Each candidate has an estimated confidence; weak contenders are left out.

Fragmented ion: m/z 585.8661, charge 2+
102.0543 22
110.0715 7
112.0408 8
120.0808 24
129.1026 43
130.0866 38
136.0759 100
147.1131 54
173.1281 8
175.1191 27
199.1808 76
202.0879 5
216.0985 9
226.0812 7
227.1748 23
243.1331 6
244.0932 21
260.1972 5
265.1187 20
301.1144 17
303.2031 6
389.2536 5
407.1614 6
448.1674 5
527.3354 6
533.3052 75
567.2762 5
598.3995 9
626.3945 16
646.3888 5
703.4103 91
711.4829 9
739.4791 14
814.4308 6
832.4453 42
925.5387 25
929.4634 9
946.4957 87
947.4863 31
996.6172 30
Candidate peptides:
1. RIISGVIEGVK - 0.99
Molecular formula: C52H95N15O15 | Calculated mass: 1169.7132 Da | Error: +3.8 ppm | Share of listed intensity explained: 27% | Backbone bonds with an ion: 6 of 10 | From protein: Phosphoribosylformylglycinamidine synthase subunit PurL (purL, S5ZXG4) | Precursor neutral mass: 1169.718 Da
Annotation: imm. E (102.0543), y(1)-18 (129.1026), y(1)-17 (130.0866), y(1) (147.1131), y(3) (303.2031), b(5) (527.3354), a(6) (598.3995), b(6) (626.3945), a(7) (711.4829), b(7) (739.4791), b(9) (925.5387), y(10)-18 (996.6172)
Apparently also in the isolation window: LLNEGIGSTIR (2+), giving y(1) (175.1191), b(2) (227.1748), y(5) (533.3052), y(6) (646.3888), y(7) (703.4103), y(8) (832.4453), y(9) (946.4957)

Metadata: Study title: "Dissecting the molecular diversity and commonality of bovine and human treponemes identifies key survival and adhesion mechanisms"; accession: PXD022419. Conditions of this sample: organism: Treponema pedis; material: cell pellet. Digestion enzyme: trypsin. For these measurements the instrument was Q Exactive.